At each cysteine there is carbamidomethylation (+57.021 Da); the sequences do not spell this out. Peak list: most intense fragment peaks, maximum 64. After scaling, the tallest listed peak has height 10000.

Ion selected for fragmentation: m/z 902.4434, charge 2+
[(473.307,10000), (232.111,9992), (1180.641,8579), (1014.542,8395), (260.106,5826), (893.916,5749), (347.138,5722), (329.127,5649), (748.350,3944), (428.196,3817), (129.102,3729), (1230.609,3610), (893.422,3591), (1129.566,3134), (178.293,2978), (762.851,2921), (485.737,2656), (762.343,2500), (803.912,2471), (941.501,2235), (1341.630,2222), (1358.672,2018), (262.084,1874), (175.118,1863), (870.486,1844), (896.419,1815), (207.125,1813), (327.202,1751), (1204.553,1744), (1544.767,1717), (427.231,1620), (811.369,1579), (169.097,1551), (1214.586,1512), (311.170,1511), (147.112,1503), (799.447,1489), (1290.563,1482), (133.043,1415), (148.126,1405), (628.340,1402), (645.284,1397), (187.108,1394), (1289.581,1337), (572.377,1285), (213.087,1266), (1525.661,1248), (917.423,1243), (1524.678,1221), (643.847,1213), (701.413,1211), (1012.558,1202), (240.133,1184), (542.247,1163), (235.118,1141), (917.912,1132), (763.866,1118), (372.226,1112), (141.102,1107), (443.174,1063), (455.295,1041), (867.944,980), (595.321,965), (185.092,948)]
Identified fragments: y1 +K (147.112), y4 +PTK (473.307), y5 +V (572.377), y6 +E (701.413), y9 +PTD (1014.542), y10 +D (1129.566), y11 +T (1230.609), y12 +Q (1358.672), y14 +SV (1544.767), b2 +CV (260.106), b3 +S (347.138), y1-H2O (129.102), y4-H2O (455.295), y12-NH3 (1341.630), b3-H2O (329.127), b4-H2O (428.196), a1 (133.043), a2 (232.111), p-H2O²⁺ (893.422), p-NH3²⁺ (893.916), internal VS-H2O (169.097), internal DP-CO (185.092), internal VS (187.108), internal DP (213.087), internal PTK (327.202), internal PTDE (443.174)
Call: CVSVQTDPTDEVPTKK [0.99]
Chemical formula: C75H126N20O29S; Calculated mass: 1802.8720 Da; Precursor error: +0.1 ppm; Share of listed intensity explained: 56%; Bond coverage: 10 of 15; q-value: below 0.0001; Organism: Mus musculus; Observed mass: 1802.872 Da

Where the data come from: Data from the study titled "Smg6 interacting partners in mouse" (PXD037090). The sample was taken from Mus musculus. Adult mouse testis lysate in nondenaturing buffer; IP with anti-SMG6, anti-SMG7 or rabbit IgG on Dynabeads Protein G; washed; nanoLC (C18, 30 min gradient) Orbitrap MS with HCD data-dependent acquisition. Recorded for this sample: material: chromatoid body from testis; genotype: control (Smg6 floxed, Ngn3-Cre negative); extract: DDX4 immunoprecipitation (chromatoid body isolation). Protein digestion was performed with trypsin. Which instrument and fragmentation? LTQ Orbitrap Elite and HCD.